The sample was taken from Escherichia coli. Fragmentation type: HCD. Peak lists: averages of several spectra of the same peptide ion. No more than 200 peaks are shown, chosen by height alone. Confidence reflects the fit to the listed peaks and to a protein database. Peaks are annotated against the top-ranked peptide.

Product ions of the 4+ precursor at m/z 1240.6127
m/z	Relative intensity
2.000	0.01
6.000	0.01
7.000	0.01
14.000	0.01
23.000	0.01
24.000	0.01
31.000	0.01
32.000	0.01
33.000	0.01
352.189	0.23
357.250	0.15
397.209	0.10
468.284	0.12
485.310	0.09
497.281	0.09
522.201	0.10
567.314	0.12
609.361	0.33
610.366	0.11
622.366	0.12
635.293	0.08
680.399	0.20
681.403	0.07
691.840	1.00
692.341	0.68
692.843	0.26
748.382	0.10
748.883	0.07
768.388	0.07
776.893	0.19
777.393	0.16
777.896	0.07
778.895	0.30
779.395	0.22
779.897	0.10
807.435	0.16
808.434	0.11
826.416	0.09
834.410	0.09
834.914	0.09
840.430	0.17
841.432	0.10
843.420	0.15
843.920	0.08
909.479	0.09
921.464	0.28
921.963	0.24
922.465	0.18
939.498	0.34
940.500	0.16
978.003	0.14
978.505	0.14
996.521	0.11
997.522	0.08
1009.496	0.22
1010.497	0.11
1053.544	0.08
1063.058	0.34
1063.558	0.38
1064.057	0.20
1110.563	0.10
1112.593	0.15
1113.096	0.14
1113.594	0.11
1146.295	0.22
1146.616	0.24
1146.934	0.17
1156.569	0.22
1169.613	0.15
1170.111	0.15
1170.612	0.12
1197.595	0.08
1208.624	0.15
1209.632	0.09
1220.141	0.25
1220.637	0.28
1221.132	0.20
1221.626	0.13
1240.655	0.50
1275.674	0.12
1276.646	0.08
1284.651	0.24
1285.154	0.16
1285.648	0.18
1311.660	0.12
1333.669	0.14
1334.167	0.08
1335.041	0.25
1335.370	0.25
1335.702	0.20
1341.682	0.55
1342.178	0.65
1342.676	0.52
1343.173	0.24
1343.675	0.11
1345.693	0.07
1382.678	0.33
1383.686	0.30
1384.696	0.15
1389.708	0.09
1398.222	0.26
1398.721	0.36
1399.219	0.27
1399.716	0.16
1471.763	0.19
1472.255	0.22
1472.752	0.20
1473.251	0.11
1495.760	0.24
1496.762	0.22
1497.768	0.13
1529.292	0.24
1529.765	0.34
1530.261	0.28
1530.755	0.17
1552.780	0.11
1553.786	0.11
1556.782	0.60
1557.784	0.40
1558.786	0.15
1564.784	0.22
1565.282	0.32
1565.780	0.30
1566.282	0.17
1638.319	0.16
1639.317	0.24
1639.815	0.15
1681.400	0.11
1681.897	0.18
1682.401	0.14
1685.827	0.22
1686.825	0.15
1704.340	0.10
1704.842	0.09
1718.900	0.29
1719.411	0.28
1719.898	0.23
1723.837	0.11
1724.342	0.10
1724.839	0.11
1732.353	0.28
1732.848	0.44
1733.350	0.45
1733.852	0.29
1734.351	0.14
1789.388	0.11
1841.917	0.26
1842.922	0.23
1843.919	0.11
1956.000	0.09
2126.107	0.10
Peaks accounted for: 357.250 y3 | 485.310 y5 | 622.366 y6 | 909.479 y9 | 1208.624 y12 | 1345.693 y13 | 1556.782 y16 | 778.895 y16^2 | 1685.827 y17 | 843.420 y17^2 | 1841.917 y19 | 921.464 y19^2 | 978.003 y20^2 | 1063.058 y22^2 | 1112.593 y23^2 | 1529.765 y30^2 | 1704.340 y33^2 | 1789.388 y35^2 | 397.209 b4 | 609.361 b6 | 680.399 b7 | 840.430 b8 | 939.498 b9 | 996.521 b10 | 1053.544 b11 | 1110.563 b12 | 1197.595 b13 | 1382.678 b15 | 1495.760 b16 | 1552.780 b17 | 468.284 y5-NH3 | 834.410 y17-H2O^2 | 1276.646 y26-NH3^2 | 1333.669 y27-NH3^2 | 1389.708 y28-H2O^2 | 1723.837 y34-H2O^2 | 1169.613 a13 | 567.314 PDAVIA internal | 610.366 b6 iso1 | 681.403 b7 iso1 | 779.395 y16^2 iso1 | 779.897 y16^2 iso2 | 834.914 y17-H2O^2 iso1 | 841.432 b8 iso1 | 843.920 y17^2 iso1 | 921.963 y19^2 iso1 | 922.465 y19^2 iso2 | 940.500 b9 iso1 | 978.505 y20^2 iso1 | 997.522 b10 iso1 | 1063.558 y22^2 iso1 | 1064.057 y22^2 iso2 | 1113.096 y23^2 iso1 | 1113.594 y23^2 iso2 | 1170.612 a13 iso1 | 1209.632 y12 iso1 | 1334.167 y27-NH3^2 iso1 | 1383.686 b15 iso1 | 1384.696 b15 iso2 | 1496.762 b16 iso1 | 1497.768 b16 iso2 | 1530.261 y30^2 iso1 | 1530.755 y30^2 iso2 | 1553.786 b17 iso1 | 1557.784 y16 iso1 | 1558.786 y16 iso2 | 1686.825 y17 iso1 | 1704.842 y33^2 iso1 | 1724.342 y34-H2O^2 iso1 | 1724.839 y34-H2O^2 iso2 | 1842.922 y19 iso1 | 1843.919 y19 iso2
Rank 1: LPDAVIAC(cam)VGGGSNAIGMFADFINETDVGLIGVEPGGHGIETGEHGAPLK 98%
Modifications: carbamidomethylation on C8
Chemical formula: C217H340N58O71S2
Theoretical neutral mass: 4958.4219 Da
Matched intensity: 43%
Bond coverage: 25 of 49
Residues whose order the peaks leave open: L1-A4, V5-I6, N14-A15, M18-A20, D21-D27, G29-L30, G32-V33, P35-G37, G39-E41, T42-E44, G46-A47, P48-K50